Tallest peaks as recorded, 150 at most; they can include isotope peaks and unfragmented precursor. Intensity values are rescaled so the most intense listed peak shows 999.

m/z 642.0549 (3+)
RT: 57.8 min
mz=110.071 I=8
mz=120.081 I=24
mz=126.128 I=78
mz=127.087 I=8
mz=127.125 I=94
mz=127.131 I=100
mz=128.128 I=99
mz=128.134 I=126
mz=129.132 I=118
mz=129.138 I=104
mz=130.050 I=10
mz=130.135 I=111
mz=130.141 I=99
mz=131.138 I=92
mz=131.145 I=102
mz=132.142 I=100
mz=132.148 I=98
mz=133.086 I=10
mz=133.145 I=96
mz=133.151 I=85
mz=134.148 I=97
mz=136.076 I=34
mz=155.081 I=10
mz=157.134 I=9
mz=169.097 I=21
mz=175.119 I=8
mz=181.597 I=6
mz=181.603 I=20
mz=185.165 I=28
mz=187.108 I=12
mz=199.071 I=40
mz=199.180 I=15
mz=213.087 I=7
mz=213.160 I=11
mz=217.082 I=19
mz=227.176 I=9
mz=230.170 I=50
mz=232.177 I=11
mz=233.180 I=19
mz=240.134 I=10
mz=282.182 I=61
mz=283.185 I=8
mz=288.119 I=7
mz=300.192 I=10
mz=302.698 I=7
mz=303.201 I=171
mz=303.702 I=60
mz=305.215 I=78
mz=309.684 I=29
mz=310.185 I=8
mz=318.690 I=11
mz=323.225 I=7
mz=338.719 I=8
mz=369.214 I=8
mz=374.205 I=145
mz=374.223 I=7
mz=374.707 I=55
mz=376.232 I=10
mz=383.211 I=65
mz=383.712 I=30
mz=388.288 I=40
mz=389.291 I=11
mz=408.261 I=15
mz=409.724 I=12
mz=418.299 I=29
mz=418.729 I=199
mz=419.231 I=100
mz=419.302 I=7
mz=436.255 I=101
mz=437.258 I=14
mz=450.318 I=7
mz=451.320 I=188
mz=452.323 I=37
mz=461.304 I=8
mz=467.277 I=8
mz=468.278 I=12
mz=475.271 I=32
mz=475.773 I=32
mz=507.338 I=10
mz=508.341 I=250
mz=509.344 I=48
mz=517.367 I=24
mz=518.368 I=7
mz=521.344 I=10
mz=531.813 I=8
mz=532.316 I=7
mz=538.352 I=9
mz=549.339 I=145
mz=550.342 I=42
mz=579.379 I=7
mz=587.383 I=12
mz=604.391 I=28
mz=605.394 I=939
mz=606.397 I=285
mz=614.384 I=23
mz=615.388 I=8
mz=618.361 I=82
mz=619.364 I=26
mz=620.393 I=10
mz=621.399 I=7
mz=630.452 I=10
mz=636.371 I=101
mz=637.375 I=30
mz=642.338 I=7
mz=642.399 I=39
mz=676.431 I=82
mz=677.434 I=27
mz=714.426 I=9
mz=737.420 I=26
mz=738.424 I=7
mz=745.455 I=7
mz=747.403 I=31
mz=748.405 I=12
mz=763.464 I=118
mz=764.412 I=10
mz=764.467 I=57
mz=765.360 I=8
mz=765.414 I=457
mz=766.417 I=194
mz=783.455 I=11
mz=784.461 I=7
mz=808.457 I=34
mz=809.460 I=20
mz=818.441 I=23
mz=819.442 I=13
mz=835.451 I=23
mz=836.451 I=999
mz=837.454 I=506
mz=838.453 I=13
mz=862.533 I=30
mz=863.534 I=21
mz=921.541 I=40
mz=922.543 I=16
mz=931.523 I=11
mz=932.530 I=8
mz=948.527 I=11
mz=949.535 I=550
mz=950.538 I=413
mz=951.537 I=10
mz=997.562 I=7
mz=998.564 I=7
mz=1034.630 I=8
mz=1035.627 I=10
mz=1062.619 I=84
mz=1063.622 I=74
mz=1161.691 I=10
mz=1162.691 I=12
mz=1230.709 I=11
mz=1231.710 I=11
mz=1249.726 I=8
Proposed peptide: [TMTpro]-MLSEALLVSAPGK[TMTpro]
Confidence in the match: firm
Modified residues: a TMTpro tag on the N-terminus and a TMTpro tag on K13
Mass error: +3.6 ppm
Cleavages seen: 12 of 12
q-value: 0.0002
Source protein: Mevalonate kinase (Mvk, Q9R008)
Observed mass: 1923.143 Da
Order not fixed by the main ion series: none
Peak assignments:
126.128	reporter
127.087	int PG-CO
127.125	reporter
127.131	reporter
128.128	reporter
128.134	reporter
129.132	reporter
129.138	reporter
130.135	reporter
130.141	reporter
131.138	reporter
131.145	reporter
132.142	reporter
132.148	reporter
133.145	reporter
133.151	reporter
134.148	reporter
155.081	int PG
169.097	int AP
185.165	int LV-CO
187.108	int VS
199.071	int SE-H2O
199.180	int LL-CO
213.160	int LV
217.082	int SE
227.176	int LL
282.182	int LVS-H2O
283.185	int LVS-H2O iso1
288.119	int SEA
300.192	int LVS
303.201	y3 2+
303.702	y3 2+ iso1
305.215	tag ion
338.719	y4 2+
408.261	a1
436.255	b1
437.258	b1 iso1
451.320	y1
452.323	y1 iso1
508.341	y2
509.344	y2 iso1
521.344	a2
549.339	b2
550.342	b2 iso1
587.383	y3-H2O
605.394	y3
606.397	y3 iso1
618.361	b3-H2O
619.364	b3-H2O iso1
636.371	b3
637.375	b3 iso1
676.431	y4
677.434	y4 iso1
737.420	a4
738.424	a4 iso1
745.455	y5-H2O
747.403	b4-H2O
748.405	b4-H2O iso1
763.464	y5
764.467	y5 iso1
765.414	b4
766.417	b4 iso1
808.457	a5
809.460	a5 iso1
818.441	b5-H2O
819.442	b5-H2O iso1
836.451	b5
837.454	b5 iso1
838.453	b5 iso2
862.533	y6
863.534	y6 iso1
921.541	a6
922.543	a6 iso1
931.523	b6-H2O
932.530	b6-H2O iso1
949.535	b6
950.538	b6 iso1
951.537	b6 iso2
1034.630	a7
1062.619	b7
1063.622	b7 iso1
1161.691	b8
1162.691	b8 iso1
1230.709	b9-H2O
1231.710	b9-H2O iso1

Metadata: The sample was obtained from Mus musculus. The sample: multiplex: pooled TMTpro-16plex channels of mixed experimental conditions. The proteins underwent trypsin digestion. Instrument = Orbitrap Eclipse; fragmentation = HCD.